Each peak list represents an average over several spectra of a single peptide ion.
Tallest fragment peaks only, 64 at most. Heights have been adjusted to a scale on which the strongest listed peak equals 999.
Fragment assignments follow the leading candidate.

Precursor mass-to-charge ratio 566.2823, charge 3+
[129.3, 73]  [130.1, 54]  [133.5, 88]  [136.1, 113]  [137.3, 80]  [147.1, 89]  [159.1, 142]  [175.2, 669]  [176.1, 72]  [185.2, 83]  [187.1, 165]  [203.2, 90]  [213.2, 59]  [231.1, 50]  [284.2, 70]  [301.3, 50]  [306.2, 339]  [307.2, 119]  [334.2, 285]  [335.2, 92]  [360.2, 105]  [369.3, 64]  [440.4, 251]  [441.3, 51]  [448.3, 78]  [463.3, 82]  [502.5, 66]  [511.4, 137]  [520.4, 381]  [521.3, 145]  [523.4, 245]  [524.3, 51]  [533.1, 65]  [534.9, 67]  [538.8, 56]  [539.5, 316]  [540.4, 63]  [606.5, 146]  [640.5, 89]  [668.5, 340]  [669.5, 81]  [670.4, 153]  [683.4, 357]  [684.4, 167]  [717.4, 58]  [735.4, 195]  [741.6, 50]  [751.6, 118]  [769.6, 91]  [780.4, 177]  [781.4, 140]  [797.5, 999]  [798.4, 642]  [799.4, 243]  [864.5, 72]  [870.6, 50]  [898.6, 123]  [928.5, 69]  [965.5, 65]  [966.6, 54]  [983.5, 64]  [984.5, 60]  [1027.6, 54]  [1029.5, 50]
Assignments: 175.2 is y1, 360.2 is y3, 523.4 is y4, 670.4 is y5, 799.4 is y6, 928.5 is y7, 1029.5 is y8, 369.3 is b3, 185.2 is b3^2, 440.4 is b4, 539.5 is b5, 668.5 is b6, 769.6 is b7, 898.6 is b8, 1027.6 is b9, 717.4 is b12-H2O^2, 511.4 is a5, 640.5 is a6, 136.1 is Y immonium, 441.3 is b4 isotope, 524.3 is y4 isotope, 540.4 is b5 isotope
ID: RLVAVETEEM[Oxidation]YNAR
P(correct): 0.99
Modifications: oxidation on M10; Elemental formula: C71H117N21O25S; Calculated mass: 1695.8250 Da; Explained intensity: 35%

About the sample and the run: The analysed material came from Zea mays. Fragmentation: HCD. Expect fragment mass errors of up to 0.5 m/z.